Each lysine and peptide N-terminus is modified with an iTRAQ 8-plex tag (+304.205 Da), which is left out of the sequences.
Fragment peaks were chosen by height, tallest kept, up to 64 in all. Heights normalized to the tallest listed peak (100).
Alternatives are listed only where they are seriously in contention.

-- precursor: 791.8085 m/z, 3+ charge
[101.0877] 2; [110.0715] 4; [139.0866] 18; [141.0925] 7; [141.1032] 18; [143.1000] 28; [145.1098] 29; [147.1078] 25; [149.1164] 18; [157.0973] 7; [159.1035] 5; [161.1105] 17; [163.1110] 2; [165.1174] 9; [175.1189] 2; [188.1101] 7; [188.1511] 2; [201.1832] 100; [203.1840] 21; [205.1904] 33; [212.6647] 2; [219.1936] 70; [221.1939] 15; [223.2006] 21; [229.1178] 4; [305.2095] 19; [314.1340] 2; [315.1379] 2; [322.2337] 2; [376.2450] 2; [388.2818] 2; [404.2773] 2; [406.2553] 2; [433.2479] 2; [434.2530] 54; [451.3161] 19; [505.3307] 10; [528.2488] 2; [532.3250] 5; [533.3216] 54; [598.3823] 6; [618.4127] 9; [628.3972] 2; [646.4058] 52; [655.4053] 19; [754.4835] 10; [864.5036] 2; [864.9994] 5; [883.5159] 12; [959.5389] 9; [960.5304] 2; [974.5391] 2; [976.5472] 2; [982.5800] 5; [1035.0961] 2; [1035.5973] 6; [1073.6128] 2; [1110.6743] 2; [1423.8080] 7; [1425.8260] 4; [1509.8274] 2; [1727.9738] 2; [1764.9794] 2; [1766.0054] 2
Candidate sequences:
1) EVIPTDKVEVGFK: very high
Modified residues: only the fixed ones; Backbone bonds with an ion: 9 of 12; Order taken from the database: P4-D6, E9-V10
Assigned peaks:
* 305.21 = intact tag
* 314.13 = int PTD
* 406.26 = a1
* 434.25 = b1
* 451.32 = y1
* 505.33 = a2
* 533.32 = b2
* 598.38 = y2
* 618.41 = a3
* 628.40 = b3-H2O
* 646.41 = b3
* 655.41 = y3
* 864.50 = y10 2+
* 865.00 = y10 2+ isotope
* 883.52 = y5
* 959.54 = b6
* 974.54 = int PTDKVE
* 982.58 = y6

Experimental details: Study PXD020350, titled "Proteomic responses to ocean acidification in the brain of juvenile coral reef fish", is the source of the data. Organism of origin: Acanthochromis polyacanthus. Recorded for this sample: material: whole brain; time: juvenile, 5 weeks old; extract: protein, tryptic peptides, SCX fractionated; mixed channels: control and elevated CO2 (short-term, long-term, inter-generational) for sensitive and tolerant parental phenotypes. Proteolysis: trypsin. Instrument of acquisition: Q Exactive HF.